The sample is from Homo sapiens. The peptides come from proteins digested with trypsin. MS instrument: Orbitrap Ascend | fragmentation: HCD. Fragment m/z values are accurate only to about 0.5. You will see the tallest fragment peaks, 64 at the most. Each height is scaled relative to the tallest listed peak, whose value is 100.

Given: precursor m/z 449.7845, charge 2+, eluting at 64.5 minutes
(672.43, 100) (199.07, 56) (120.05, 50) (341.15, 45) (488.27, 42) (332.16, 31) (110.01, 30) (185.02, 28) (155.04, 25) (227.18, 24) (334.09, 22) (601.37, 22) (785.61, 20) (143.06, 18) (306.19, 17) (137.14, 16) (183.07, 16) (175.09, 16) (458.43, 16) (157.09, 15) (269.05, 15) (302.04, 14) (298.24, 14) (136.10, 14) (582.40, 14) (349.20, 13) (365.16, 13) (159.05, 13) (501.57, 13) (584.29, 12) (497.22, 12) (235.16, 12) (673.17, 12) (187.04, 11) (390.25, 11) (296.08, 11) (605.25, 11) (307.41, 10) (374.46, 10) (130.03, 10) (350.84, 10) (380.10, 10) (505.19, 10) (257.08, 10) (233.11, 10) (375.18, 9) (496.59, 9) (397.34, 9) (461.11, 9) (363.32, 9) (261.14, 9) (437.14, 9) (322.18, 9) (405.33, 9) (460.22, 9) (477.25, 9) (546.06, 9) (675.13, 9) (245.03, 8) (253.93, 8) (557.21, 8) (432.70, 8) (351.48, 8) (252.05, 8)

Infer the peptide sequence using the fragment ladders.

Precursor m/z 449.7845 at 2+ works out to 897.554 Da neutral mass.

We read the y series from the C-terminus, starting from water plus a proton (19.018):
y ion 155.04: +136.02 = a stretch of undetermined residues
y ion 341.15: +186.11 = W
y ion 488.27: +147.12 = F
y ion 601.37: +113.10 = L/I
y ion 672.43: +71.06 = A
y ion 785.61: +113.18 = L/I
How far from the last y ion to MH+? 112.95 = L/I

b ladder (N-terminus first), start = proton (1.007):
b2 227.18: +226.17 = a gap that may be E + P, or L/I + L/I (this step gives no order)
b3 298.24: +71.06 = A

So far the sequence reads LLALFW(136.02 Da), with masses in place of the unread parts. Each L may be isoleucine.

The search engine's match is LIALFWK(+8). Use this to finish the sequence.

136.02 = K(+8) (calculated 136.109)
The whole peptide comes to 897.557 Da, against 897.554 measured.

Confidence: 0.90
Competing matches: LLAIFWK(+8) (confidence 0.05)
Ions assigned (best match): {"672.43": "y5", "199.07": "a2", "120.05": "imm(F)", "341.15": "y2", "488.27": "y3", "155.04": "y1", "227.18": "b2", "601.37": "y4", "785.61": "y6", "137.14": "y1-H2O", "298.24": "b3", "159.05": "imm(W)", "584.29": "y4-NH3"}